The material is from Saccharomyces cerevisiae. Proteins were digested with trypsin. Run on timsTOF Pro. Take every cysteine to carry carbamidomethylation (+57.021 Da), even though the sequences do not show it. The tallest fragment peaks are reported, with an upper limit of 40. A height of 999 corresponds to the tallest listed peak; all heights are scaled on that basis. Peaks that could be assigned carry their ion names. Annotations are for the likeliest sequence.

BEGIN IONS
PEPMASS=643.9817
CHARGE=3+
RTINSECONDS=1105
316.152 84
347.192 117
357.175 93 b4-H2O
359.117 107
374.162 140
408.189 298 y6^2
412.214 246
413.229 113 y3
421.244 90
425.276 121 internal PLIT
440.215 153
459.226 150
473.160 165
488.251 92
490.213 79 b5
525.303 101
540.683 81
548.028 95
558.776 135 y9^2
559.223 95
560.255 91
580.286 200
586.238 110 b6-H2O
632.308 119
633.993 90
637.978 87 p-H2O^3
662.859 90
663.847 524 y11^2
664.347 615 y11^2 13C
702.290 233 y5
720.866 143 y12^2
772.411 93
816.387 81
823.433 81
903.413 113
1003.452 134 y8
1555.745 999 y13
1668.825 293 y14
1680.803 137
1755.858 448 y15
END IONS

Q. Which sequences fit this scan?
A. SSSIDNPLITSLCEHTR [99%]

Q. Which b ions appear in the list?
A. b5.